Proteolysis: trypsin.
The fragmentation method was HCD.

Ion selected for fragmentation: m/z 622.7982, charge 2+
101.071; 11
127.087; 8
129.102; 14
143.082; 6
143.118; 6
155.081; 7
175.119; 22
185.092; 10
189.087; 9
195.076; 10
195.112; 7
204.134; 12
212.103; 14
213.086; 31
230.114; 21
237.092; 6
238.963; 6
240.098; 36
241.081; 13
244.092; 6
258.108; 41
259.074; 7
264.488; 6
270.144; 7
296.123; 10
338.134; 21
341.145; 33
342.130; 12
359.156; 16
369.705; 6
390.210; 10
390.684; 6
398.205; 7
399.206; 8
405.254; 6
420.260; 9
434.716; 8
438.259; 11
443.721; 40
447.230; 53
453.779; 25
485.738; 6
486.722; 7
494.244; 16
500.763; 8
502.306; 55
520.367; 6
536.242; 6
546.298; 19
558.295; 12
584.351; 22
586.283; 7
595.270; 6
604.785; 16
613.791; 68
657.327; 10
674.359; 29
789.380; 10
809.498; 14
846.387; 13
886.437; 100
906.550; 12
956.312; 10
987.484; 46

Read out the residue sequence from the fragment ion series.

Precursor at m/z 622.7982 and 2+, hence neutral mass 1243.582 Da.

For the y series, read from the C-terminus and start from water plus a proton (19.018):
y1 175.119: +156.101 = R
y3 390.210: +215.091 = a gap consistent with N + T, or Q + S
y4 447.230: +57.020 = G
y5 546.298: +99.068 = V
y6 674.359: +128.061 = Q
y7 789.380: +115.021 = D
y8 886.437: +97.057 = P
y9 987.484: +101.047 = T
The whole peptide (MH+) lies 257.11 above the last y ion, matching a gap consistent with A + W, or E + Q

The b series goes from the N-terminus, and its starting value is a proton (1.007):
b2 258.108: +257.101 = a gap consistent with A + W, or C(+57.02) + P, or E + Q
b3 359.156: +101.048 = T

These singly charged ions give only part of the sequence: (257.101 Da)TPDQVG(215.091 Da)R.

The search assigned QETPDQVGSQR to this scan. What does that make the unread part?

257.101 = QE (calculated 257.101)
215.091 = SQ (calculated 215.091)
Whole peptide: calculated 1243.579 Da, measured 1243.582.

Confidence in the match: 99%
Fragment ions: {"a1+": 101.071, "y1+": 175.119, "int PD-CO": 185.092, "int PD": 213.086, "a2+": 230.114, "b2-H2O+": 240.098, "b2-NH3+": 241.081, "int DQ": 244.092, "b2+": 258.108, "b3-H2O+": 341.145, "b3-NH3+": 342.130, "b3+": 359.156, "y3+": 390.210, "y8-H2O++": 434.716, "y8++": 443.721, "y4+": 447.230, "y9++": 494.244, "y5+": 546.298, "precursor-H2O++": 613.791, "y6-NH3+": 657.327, "y6+": 674.359, "y7+": 789.380, "y8+": 886.437, "y9+": 987.484}